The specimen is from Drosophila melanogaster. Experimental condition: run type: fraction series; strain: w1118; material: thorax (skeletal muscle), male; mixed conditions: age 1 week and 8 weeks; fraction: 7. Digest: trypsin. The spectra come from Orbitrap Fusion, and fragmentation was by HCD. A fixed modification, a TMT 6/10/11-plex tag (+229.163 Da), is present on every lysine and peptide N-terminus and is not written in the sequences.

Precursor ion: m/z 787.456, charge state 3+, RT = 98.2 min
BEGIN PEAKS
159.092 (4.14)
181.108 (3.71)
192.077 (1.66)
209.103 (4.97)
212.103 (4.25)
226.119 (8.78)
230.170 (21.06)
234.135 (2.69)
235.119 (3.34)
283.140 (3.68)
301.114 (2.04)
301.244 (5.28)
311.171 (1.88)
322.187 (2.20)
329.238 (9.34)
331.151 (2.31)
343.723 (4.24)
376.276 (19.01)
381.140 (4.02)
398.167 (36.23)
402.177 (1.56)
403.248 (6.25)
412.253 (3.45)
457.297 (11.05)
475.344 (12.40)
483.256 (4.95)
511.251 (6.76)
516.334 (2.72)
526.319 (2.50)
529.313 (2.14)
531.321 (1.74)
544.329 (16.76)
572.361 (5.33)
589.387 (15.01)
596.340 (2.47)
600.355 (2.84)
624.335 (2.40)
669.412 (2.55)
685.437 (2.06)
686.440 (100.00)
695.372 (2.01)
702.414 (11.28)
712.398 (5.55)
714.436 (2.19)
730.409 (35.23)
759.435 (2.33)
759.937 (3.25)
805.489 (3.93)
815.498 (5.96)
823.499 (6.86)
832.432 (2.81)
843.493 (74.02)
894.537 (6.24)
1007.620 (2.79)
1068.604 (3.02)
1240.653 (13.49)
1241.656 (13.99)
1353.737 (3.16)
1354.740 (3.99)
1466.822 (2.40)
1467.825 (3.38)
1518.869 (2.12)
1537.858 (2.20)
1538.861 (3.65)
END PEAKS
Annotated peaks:
159.092,imm(W)
181.108,internal-AH-CO
209.103,internal-AH
212.103,internal-PN
226.119,internal-PQ
230.170,intact tag
235.119,internal-HP
283.140,internal-PQG
301.114,internal-QGD
301.244,a1
311.171,internal-PNV
322.187,internal-LAH
329.238,b1
343.723,y4^2+
376.276,y1
398.167,internal-PQGD
402.177,internal-QSW
412.253,y5^2+
457.297,b2
475.344,y2
511.251,internal-PQGDI
516.334,a3
526.319,b3-H2O
544.329,b3
572.361,y3-NH3
589.387,y3
624.335,internal-PQGDIL
669.412,y4-NH3
686.440,y4
702.414,a4
712.398,b4-H2O
730.409,b4
759.435,y12^2+
759.937,y12^2+ isotope
815.498,a5
823.499,y5
843.493,b5
894.537,y6
1007.620,y7
1068.604,b7
1240.653,b9
1241.656,b9 isotope
1353.737,b10
1354.740,b10 isotope
1466.822,b11
1467.825,b11 isotope
1537.858,b12
1538.861,b12 isotope
Putative peptide: VQSWLPQGDILAHPNVK (very high, 99%)
Cleavages seen: 14 of 16 | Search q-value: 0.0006 | Neutral mass: 2359.346 Da | Order not fixed by the main ion series: P6-Q7, G8-D9